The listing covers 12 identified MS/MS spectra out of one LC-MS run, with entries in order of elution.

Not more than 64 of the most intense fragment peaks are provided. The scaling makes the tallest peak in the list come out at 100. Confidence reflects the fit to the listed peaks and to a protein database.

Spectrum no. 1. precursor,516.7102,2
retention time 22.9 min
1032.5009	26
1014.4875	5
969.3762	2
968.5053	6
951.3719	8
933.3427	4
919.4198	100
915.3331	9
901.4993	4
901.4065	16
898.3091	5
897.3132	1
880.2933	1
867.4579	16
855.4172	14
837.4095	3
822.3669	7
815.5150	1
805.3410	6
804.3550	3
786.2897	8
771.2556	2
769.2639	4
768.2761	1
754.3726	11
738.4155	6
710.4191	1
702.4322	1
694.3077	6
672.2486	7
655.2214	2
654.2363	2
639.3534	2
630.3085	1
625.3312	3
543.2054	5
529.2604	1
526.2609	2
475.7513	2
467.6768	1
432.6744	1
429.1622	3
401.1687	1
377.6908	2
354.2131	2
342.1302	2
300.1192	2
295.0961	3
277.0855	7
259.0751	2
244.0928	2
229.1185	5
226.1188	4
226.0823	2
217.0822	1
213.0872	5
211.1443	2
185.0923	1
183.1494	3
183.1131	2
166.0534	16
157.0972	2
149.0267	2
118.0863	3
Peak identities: 118.0863 y1 +V, 185.0923 b2 +SP, 300.1192 b3 +D, 429.1622 b4 +E, 543.2054 b5 +N, 672.2486 b6 +E, 786.2897 b7 +N, 915.3331 b8 +E, 229.1185 y2-18, 654.2363 b6-18, 655.2214 b6-17, 768.2761 b7-18, 769.2639 b7-17, 898.3091 b8-17, 157.0972 a2, 401.1687 a4
Ranking:
1) SPDENENEV	secure, 99%
Monoisotopic mass: 1031.4043 Da

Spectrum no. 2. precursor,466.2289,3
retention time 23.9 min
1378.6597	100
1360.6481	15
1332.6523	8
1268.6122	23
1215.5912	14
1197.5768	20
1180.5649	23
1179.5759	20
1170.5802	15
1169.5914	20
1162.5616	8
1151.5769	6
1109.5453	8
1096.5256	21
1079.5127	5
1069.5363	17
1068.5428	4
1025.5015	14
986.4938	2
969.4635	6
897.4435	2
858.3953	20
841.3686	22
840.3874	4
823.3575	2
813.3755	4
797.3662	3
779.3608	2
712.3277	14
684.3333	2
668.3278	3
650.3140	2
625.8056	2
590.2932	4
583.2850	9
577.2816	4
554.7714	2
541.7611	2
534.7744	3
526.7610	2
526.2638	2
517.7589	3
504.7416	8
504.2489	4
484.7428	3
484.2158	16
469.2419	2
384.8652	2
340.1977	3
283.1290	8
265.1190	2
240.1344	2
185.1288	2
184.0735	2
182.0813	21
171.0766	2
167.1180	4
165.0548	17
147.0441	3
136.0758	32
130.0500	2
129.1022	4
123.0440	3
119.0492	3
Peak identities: 182.0813 y1 +Y, 283.1290 y2 +T, 668.3278 y6, 797.3662 y7 +E, 1268.6122 y11, 858.3953 b7, 986.4938 b8 +K, 1215.5912 b11 +GAT, 265.1190 y2-18, 650.3140 y6-18, 779.3608 y7-18, 625.8056 y11-18(2+), 484.2158 b4-17, 583.2850 b5-17, 712.3277 b6-17, 840.3874 b7-18, 841.3686 b7-17, 969.4635 b8-17, 484.7428 b8-18(2+), 1025.5015 b9-18, 1197.5768 b11-18, 136.0758 immonium Y
Ranking:
1) QSERVEEKGATY	secure, 99%
Monoisotopic mass: 1395.6630 Da

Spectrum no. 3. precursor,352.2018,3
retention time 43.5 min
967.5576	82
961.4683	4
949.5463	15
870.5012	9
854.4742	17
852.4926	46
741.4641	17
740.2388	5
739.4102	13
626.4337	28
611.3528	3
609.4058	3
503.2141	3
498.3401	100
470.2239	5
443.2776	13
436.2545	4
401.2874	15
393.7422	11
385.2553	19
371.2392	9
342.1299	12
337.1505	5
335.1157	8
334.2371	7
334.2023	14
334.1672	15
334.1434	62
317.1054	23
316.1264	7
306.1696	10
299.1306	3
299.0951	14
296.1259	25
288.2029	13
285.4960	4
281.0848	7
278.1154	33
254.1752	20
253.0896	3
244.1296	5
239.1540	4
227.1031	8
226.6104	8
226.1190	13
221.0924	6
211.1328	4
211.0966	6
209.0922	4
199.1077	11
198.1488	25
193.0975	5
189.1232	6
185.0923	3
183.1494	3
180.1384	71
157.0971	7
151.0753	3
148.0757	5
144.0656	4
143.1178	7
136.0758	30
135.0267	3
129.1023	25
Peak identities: 288.2029 y2 +RL, 401.2874 y3 +I, 498.3401 y4 +P, 626.4337 y5 +K, 741.4641 y6 +D, 371.2392 y6(2+), 870.5012 y7 +E, 967.5576 y8 +P, 185.0923 b2 +SP, 609.4058 y5-17, 852.4926 y7-18, 949.5463 y8-18, 296.1259 b3-18, 157.0971 a2, 342.1299 internal-PED, 470.2239 internal-PEDK
Ranking:
1) SPEDKPIRL	secure, 99%
Monoisotopic mass: 1053.5819 Da

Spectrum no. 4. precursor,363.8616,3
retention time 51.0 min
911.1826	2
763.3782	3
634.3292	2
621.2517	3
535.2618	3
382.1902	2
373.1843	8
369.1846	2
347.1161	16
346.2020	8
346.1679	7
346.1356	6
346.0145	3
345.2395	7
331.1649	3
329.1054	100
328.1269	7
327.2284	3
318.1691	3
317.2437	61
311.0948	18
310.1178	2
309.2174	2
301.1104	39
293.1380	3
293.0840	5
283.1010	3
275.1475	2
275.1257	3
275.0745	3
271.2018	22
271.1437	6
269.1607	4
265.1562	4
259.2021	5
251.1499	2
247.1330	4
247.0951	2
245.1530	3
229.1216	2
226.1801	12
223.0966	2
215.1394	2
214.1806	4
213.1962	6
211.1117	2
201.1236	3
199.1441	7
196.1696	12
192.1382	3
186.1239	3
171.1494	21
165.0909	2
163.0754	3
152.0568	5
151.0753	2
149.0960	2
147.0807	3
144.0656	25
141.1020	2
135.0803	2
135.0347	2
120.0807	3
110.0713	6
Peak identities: 269.1607 y2 +HL, 535.2618 y4 +EH, 634.3292 y5 +V, 763.3782 y6 +E, 382.1902 y6(2+), 251.1499 y2-18, 373.1843 y6-18(2+), 186.1239 a2, 110.0713 immonium H
Ranking:
1) NVIEVEHHL	probable, 90%
Monoisotopic mass: 1088.5615 Da

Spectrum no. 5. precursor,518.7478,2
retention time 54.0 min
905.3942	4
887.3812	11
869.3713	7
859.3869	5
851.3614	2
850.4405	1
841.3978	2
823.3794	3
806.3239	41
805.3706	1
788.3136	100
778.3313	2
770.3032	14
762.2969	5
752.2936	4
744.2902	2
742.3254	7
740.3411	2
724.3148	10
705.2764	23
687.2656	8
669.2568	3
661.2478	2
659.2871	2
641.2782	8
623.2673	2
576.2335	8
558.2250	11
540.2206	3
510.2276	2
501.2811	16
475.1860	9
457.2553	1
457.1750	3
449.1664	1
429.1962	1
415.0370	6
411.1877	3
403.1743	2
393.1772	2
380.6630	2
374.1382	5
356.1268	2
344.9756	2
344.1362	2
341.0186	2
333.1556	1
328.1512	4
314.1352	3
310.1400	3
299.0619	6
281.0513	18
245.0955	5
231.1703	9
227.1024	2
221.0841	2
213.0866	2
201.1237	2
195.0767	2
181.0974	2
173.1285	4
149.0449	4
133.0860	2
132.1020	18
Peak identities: 132.1020 y1 +L, 231.1703 y2 +V, 245.0955 b2 +M[+15.9949]P, 374.1382 b3 +E, 475.1860 b4 +T, 576.2335 b5 +T, 705.2764 b6 +E, 806.3239 b7 +T, 905.3942 b8 +V, 181.0974 b2-64, 310.1400 b3-64, 356.1268 b3-18, 411.1877 b4-64, 457.1750 b4-18, 558.2250 b5-18, 641.2782 b6-64, 687.2656 b6-18, 742.3254 b7-64, 788.3136 b7-18, 841.3978 b8-64, 887.3812 b8-18, 778.3313 a7, 173.1285 internal-TV-28, 201.1237 internal-TV, 227.1024 internal-PE, 328.1512 internal-PET, 429.1962 internal-PETT, 659.2871 internal-PETTET
Ranking:
1) M[+15.9949]PETTETVL	secure, 98%
Monoisotopic mass: 1035.4794 Da

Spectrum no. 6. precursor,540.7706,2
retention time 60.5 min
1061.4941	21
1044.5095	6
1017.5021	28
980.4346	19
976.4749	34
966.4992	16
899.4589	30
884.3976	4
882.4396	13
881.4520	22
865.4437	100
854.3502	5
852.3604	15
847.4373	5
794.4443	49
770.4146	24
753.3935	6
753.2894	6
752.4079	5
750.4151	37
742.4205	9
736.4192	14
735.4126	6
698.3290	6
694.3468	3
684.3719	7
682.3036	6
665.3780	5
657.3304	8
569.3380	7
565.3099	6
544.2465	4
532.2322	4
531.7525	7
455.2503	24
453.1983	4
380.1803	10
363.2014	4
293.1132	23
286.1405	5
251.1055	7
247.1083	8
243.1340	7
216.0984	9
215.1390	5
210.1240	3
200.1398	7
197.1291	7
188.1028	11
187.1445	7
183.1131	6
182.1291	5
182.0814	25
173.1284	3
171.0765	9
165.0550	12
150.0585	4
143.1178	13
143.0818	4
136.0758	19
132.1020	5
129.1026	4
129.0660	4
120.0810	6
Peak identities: 182.0814 y1 +Y, 750.4151 y6, 865.4437 y7 +D, 966.4992 y8 +T, 216.0984 b2 +NT, 544.2465 b5 +DGR, 657.3304 b6 +L, 770.4146 b7 +L, 899.4589 b8 +E, 293.1132 y2-18, 847.4373 y7-18, 752.4079 b7-18, 753.3935 b7-17, 881.4520 b8-18, 882.4396 b8-17, 188.1028 a2, 742.4205 a7, 215.1390 internal-LE-28, 243.1340 internal-LE, 136.0758 immonium Y
Ranking:
1) NTDGRLLEY	secure, 99%
Monoisotopic mass: 1079.5247 Da

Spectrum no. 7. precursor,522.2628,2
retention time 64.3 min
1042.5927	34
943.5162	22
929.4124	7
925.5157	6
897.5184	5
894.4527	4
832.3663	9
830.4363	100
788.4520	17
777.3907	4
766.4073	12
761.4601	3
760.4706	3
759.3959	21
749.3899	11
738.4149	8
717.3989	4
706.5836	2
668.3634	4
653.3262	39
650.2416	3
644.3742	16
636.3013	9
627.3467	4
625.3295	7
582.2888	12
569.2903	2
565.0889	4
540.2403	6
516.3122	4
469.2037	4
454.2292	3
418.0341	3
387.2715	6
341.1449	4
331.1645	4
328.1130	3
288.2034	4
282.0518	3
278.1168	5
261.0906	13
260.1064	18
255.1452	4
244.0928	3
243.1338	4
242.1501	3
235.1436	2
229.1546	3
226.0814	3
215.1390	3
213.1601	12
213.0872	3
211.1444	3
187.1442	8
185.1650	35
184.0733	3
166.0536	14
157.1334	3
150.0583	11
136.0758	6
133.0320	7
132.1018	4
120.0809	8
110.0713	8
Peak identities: 150.0583 y1 +M, 278.1168 y2 +Q, 211.1444 b2 +LP, 454.2292 b4 +EN, 582.2888 b5 +Q, 653.3262 b6 +A, 766.4073 b7 +I, 260.1064 y2-18, 261.0906 y2-17, 636.3013 b6-17, 749.3899 b7-17, 625.3295 a6, 738.4149 a7
Ranking:
1) LPENQAIQM	secure, 99%
Monoisotopic mass: 1042.5117 Da

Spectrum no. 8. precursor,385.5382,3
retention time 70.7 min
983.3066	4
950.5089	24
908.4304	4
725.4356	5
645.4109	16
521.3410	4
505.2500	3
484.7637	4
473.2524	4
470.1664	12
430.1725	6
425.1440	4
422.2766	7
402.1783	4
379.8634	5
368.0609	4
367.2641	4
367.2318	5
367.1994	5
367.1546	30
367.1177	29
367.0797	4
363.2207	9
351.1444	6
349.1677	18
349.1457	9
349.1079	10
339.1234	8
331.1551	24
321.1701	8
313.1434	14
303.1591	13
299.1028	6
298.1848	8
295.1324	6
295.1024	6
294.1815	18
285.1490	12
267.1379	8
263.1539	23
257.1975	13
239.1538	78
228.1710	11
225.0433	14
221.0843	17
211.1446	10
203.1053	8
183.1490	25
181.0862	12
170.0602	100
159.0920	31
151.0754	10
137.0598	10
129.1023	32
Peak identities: 294.1815 y2 +KF, 422.2766 y3 +K, 521.3410 y4 +V, 725.4356 y6 +GF, 363.2207 y6(2+), 484.7637 y8(2+) +EN, 430.1725 b3 +WEN, 950.5089 y8-18, 470.1664 b4-17, 402.1783 a3, 379.8634 precursor-17(3+), 159.0920 immonium W
Ranking:
1) WENGFVKKF	secure, 99%
Monoisotopic mass: 1153.5920 Da

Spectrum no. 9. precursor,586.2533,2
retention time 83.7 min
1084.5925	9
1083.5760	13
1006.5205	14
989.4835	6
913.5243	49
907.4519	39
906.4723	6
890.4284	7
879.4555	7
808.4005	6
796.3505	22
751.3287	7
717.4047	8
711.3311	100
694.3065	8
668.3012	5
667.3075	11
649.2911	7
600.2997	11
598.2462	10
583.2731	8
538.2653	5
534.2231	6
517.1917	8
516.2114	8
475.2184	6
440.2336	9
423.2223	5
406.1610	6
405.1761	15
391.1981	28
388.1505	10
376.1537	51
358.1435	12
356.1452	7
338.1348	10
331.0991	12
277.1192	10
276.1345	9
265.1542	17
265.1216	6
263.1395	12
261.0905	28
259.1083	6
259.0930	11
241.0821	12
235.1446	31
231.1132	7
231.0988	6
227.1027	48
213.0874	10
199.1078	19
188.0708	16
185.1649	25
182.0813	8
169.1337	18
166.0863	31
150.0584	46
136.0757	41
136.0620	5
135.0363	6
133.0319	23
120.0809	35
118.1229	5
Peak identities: 150.0584 y1 +M, 376.1537 y3 +PE, 263.1395 b2 +YV, 391.1981 b3 +Q, 538.2653 b4 +F, 667.3075 b5 +E, 796.3505 b6 +E, 261.0905 y2-18, 358.1435 y3-18, 235.1446 a2, 338.1348 internal-EEP-18, 356.1452 internal-EEP, 388.1505 internal-FEE-18, 405.1761 internal-QFE, 406.1610 internal-FEE, 534.2231 internal-QFEE, 120.0809 immonium F, 136.0757 immonium Y
Ranking:
1) YVQFEEPEM	secure, 99%
Monoisotopic mass: 1170.4903 Da

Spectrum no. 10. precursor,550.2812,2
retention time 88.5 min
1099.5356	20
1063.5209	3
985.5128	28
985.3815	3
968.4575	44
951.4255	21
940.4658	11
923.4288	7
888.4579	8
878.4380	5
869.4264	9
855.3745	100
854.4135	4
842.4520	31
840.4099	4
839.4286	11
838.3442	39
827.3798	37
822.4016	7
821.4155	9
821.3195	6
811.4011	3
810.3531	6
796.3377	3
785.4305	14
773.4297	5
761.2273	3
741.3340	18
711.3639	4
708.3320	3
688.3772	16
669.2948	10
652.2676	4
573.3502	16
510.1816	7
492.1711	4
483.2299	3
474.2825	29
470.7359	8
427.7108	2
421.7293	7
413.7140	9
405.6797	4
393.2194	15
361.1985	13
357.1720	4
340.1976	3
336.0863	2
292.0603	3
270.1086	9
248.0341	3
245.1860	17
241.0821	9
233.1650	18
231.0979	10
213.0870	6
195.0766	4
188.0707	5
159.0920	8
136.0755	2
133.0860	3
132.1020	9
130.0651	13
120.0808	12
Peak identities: 132.1020 y1 +L, 245.1860 y2 +L, 773.4297 y6, 888.4579 y7 +D, 985.5128 y8 +P, 483.2299 b4, 669.2948 b6 +EG, 855.3745 b7 +W, 968.4575 b8 +L, 195.0766 b2-17, 652.2676 b6-17, 838.3442 b7-17, 951.4255 b8-17, 827.3798 a7, 940.4658 a8, 741.3340 internal-PDREGW, 159.0920 immonium W
Ranking:
1) NPDREGWLL	secure, 99%
Monoisotopic mass: 1098.5458 Da
Probable second peptide in the scan: EEGPDVLRW [z=2] - 361.1985 y2, 474.2825 y3, 573.3502 y4, 688.3772 y5, 785.4305 y6, 842.4520 y7

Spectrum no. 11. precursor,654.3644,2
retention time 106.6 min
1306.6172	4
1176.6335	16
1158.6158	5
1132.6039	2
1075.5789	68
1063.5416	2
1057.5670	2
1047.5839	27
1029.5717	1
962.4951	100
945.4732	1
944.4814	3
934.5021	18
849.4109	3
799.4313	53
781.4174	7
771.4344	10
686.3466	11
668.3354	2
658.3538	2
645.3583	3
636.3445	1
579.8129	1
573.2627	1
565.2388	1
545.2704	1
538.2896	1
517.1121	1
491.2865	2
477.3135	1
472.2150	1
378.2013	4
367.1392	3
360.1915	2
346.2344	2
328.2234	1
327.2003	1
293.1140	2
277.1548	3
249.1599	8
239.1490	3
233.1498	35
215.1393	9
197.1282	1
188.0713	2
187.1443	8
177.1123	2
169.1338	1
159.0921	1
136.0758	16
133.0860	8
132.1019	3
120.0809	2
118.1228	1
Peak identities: 132.1019 y1 +L, 233.1498 y2 +T, 346.2344 y3 +I, 472.2150 b4, 573.2627 b5 +T, 686.3466 b6 +L, 799.4313 b7 +I, 962.4951 b8 +Y, 1075.5789 b9 +I, 538.2896 b9(2+), 1176.6335 b10 +T, 215.1393 y2-18, 328.2234 y3-18, 491.2865 y4-18, 668.3354 b6-18, 781.4174 b7-18, 944.4814 b8-18, 945.4732 b8-17, 1057.5670 b9-18, 1158.6158 b10-18, 579.8129 b10-18(2+), 545.2704 a5, 658.3538 a6, 771.4344 a7, 934.5021 a8, 1047.5839 a9, 645.3583 precursor-18(2+), 249.1599 internal-IY-28, 277.1548 internal-IY, 360.1915 internal-YIT-18, 378.2013 internal-YIT, 136.0758 immonium Y
Ranking:
1) EADRTLIYITL	secure, 99%
Monoisotopic mass: 1306.7133 Da

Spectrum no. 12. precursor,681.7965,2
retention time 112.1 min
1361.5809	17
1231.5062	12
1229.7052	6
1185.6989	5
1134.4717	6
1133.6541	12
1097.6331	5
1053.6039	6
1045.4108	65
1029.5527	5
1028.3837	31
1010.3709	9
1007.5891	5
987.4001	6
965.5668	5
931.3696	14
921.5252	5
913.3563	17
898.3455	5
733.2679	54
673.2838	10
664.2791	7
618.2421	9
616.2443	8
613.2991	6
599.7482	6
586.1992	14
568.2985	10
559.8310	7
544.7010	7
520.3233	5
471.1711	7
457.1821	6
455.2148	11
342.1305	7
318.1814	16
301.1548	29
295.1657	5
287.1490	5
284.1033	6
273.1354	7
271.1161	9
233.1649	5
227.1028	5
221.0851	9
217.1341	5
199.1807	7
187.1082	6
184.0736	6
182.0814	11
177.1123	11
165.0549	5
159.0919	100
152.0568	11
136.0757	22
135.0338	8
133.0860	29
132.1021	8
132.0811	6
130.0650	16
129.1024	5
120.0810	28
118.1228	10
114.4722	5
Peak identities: 132.1021 y1 +L, 318.1814 y2 +W, 618.2421 b5, 733.2679 b6 +D, 931.3696 b8 +PT, 1045.4108 b9 +N, 613.2991 y5-17, 913.3563 b8-18, 1028.3837 b9-17, 217.1341 a2, 673.2838 precursor-17(2+), 227.1028 internal-PE, 471.1711 internal-PEED, 586.1992 internal-PEEDD, 120.0810 immonium F, 159.0919 immonium W
Ranking:
1) FPEEDDPTNWL	secure, 98%
Monoisotopic mass: 1361.5776 Da

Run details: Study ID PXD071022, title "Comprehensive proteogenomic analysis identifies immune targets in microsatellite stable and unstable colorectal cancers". Sampled organism(s): Homo sapiens. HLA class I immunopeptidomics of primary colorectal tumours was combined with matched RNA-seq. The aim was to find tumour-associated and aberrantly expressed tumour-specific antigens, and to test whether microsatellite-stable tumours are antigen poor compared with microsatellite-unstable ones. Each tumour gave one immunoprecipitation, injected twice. Conditions of this sample: material: primary tumor tissue (rectum); clinical group: rectum adenocarcinoma; extract: HLA class I peptides (W6/32 immunoprecipitation). Protease digestion: not performed. The instrument used was Orbitrap Ascend.